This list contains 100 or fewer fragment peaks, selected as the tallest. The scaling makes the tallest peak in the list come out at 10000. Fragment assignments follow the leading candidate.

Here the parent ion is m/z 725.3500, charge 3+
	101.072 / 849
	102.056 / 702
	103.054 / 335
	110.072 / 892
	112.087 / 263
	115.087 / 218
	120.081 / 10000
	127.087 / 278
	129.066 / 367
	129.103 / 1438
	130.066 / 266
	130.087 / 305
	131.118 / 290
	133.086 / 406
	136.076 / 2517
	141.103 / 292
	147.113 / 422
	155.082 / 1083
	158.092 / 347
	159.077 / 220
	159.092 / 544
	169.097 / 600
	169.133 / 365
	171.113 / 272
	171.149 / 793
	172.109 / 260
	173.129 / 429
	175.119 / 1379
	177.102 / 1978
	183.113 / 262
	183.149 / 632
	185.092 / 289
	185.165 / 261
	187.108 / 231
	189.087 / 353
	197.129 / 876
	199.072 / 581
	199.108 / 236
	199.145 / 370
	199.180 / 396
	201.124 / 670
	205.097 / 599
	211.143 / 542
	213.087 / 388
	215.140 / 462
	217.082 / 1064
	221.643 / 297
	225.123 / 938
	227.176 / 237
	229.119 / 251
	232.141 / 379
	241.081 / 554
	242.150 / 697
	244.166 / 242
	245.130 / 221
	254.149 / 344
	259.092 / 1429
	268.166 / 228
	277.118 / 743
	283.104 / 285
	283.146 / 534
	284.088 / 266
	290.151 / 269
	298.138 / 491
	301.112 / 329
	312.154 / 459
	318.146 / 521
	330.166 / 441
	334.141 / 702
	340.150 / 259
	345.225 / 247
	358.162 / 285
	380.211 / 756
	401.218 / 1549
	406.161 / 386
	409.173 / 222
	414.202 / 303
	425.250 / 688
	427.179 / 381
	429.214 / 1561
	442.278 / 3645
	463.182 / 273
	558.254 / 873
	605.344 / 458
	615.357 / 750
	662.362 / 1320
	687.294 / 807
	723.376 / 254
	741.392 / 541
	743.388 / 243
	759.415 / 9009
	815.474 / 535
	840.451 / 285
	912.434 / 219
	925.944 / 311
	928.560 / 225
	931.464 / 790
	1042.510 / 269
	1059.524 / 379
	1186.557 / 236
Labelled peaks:
101.07 Q immonium
102.06 E immonium
112.09 R-NH3 immonium
120.08 F immonium
127.09 internal PG-CO
136.08 Y immonium
155.08 internal PG
158.09 y1-NH3
169.10 internal VS-H2O
171.11 internal LG
175.12 y1
177.10 internal GF-CO
183.15 internal PL-CO
185.09 internal DP-CO
187.11 internal VS
189.09 internal SE-CO
197.13 a2
199.07 internal SE-H2O
201.12 internal EV-CO
205.10 internal GF
211.14 internal PL
213.09 internal DP
217.08 internal SE
221.64 y4^2+
225.12 b2
229.12 internal EV
232.14 y2
241.08 internal EE-H2O
242.15 internal LQ
254.15 a3
259.09 internal EE
268.17 internal PLG
277.12 internal FE
301.11 internal QGD
312.15 internal SEL-H2O
318.15 internal PGY
330.17 internal SEL
334.14 internal GFE
340.15 internal EEV-H2O
345.23 y3
358.16 internal EEV
380.21 y7^2+
401.22 a4
406.16 internal FEE
414.20 internal LQGD
425.25 y4-NH3
429.21 b4
442.28 y4
463.18 internal GFEE
558.25 b5
605.34 y5
662.36 y6
687.29 b6
759.42 y7
931.46 y9
1059.52 y10
Interpretation: (pyro)-QLGFEEVSELQGDPGYPLGR (99%)
Modified residues: cyclisation to pyroglutamate on the N-terminus
Monoisotopic mass: 2173.0328 Da
Mass error: -2.1 ppm
Intensity explained: 78%
Backbone bonds with an ion: 13 of 19
Taxon: Homo sapiens

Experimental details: Species of origin: Homo sapiens. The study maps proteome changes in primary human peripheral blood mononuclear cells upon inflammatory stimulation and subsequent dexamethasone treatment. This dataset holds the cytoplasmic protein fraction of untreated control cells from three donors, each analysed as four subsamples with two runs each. Recorded for this sample: material: peripheral blood mononuclear cells; treatment: untreated control; extract: cytoplasmic proteins; method: LC-MS/MS, Q Exactive. Digestion enzyme: trypsin. Precursors were fragmented using HCD.